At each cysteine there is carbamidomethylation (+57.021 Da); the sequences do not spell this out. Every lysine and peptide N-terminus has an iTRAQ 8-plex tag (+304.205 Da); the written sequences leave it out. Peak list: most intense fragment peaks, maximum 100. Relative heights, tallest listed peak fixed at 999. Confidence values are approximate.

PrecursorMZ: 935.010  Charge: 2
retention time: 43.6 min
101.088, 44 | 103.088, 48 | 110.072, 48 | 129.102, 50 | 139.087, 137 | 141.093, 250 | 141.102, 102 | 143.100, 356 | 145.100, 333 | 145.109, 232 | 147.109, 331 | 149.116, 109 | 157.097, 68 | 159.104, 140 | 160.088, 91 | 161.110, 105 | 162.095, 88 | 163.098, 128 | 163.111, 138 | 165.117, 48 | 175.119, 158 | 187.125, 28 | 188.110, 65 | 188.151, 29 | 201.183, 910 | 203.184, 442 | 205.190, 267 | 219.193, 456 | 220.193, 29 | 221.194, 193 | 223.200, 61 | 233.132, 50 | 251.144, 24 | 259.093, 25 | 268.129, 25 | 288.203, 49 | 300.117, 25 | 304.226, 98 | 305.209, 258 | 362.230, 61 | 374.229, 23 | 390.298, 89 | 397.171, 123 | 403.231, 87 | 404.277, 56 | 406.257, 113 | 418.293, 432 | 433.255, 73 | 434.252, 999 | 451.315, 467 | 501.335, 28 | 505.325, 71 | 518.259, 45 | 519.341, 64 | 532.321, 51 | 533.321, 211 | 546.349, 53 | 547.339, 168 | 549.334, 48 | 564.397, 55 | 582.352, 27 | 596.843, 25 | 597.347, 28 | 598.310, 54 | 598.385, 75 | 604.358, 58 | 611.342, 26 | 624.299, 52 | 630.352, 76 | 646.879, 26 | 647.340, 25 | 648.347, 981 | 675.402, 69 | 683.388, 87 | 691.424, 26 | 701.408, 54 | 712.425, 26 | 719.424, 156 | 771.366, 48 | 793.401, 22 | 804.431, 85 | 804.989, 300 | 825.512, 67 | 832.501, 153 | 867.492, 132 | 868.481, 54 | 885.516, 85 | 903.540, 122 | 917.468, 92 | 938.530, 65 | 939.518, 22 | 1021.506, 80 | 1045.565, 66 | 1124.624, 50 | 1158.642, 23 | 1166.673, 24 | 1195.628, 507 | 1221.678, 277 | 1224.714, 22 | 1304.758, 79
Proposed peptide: EVDPPSDLNFK (high, 99%)
Molecular formula: C70[13C]14H133N19[15N]2O26 | Share of listed intensity explained: 26% | Backbone bonds with an ion: 8 of 10 | Taxon: Homo sapiens | Neutral mass: 1868.005 Da
Labelled peaks:
  300.117 int PSD
  397.171 int DPPS
  406.257 a1
  434.252 b1
  451.315 y1
  505.325 a2
  533.321 b2
  598.385 y2
  611.342 y8++
  624.299 int PPSDLN
  648.347 b3
  712.425 y3
  825.512 y4
  1124.624 y7
  1221.678 y8

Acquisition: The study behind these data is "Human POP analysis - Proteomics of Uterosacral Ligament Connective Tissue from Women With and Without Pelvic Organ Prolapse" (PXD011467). The sample is from Homo sapiens. The digest was prepared with trypsin. Instrument = Q Exactive.